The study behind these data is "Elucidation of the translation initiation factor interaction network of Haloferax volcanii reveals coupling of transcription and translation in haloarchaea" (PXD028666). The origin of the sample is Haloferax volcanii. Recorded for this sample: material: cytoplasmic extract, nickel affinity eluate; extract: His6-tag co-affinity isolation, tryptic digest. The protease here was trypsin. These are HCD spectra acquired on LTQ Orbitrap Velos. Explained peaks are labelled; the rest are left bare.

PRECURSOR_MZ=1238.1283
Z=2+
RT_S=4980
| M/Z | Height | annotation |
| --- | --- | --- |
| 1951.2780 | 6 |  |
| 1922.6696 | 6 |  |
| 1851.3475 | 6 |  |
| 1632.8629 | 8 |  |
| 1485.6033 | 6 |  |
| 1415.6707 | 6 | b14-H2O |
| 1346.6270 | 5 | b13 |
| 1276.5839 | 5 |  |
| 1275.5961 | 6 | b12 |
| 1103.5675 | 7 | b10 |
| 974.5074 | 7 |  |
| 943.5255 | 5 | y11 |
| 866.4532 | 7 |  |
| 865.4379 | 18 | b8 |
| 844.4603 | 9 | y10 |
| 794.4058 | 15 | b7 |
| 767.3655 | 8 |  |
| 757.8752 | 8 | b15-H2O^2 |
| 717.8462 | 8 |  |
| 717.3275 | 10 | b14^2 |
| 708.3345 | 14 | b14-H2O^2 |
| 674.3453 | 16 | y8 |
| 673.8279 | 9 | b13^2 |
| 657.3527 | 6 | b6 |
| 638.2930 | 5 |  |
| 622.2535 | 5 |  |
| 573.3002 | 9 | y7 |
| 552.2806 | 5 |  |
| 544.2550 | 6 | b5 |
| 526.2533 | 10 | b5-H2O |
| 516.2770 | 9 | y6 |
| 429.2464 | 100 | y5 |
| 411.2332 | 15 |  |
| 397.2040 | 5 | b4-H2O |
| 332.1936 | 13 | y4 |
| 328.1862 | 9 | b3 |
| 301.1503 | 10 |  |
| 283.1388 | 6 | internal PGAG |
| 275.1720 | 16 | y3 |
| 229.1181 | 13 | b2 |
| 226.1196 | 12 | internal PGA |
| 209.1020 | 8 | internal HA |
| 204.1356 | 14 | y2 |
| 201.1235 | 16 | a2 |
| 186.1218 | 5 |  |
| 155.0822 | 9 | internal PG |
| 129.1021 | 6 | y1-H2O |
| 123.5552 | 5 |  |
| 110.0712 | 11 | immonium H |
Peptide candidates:
#1 DIVSELHAHTGDASVVGITGSPGAGK: 0.99
Elemental formula: C105H171N31O38 | Mass error: +0.8 ppm | Share of listed intensity explained: 78% | Source protein: Methylmalonyl Co-A mutase-associated GTPase MeaB (meaB, A0A558G8S4) | Species: Haloferax volcanii